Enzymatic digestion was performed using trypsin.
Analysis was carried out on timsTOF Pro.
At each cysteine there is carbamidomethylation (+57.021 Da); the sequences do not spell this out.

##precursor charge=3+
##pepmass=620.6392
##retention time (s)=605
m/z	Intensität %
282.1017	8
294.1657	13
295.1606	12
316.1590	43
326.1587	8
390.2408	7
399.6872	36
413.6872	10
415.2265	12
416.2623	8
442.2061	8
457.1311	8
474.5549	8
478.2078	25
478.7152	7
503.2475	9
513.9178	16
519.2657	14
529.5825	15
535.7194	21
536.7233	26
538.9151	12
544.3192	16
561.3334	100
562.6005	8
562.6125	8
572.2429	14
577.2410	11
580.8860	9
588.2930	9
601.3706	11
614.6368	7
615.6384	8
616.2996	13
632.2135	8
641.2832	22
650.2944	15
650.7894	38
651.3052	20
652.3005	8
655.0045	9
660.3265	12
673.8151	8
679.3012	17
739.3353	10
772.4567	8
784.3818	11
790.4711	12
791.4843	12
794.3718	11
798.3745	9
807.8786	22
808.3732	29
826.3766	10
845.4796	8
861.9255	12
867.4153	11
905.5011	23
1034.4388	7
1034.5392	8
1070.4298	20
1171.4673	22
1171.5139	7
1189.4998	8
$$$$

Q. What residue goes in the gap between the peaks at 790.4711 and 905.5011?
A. The residue matching the gap of 115.0300 is aspartate (D), residue mass 115.0269.

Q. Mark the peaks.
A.
  561.3334 y5
  808.3732 b13++ M+1
  478.2078 b7++
  905.5011 y8
  1171.4673 b9
  807.8786 b13++
  641.2832 b10-H2O++
  535.7194 b8++
  651.3052 a5
  1070.4298 b8
  679.3012 b5
  650.2944 b10++
  519.2657 b4
  294.1657 b2
  790.4711 y7
  415.2265 internal PAFV
  861.9255 y14++
  577.2410 b9-H2O++
  826.3766 b6
  413.6872 b6++
  798.3745 a6
  1034.5392 y9
  772.4567 y7-H2O
  614.6368 precursor-H2O+++

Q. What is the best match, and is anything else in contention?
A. HRPQCFEDTKPAFVK (99%)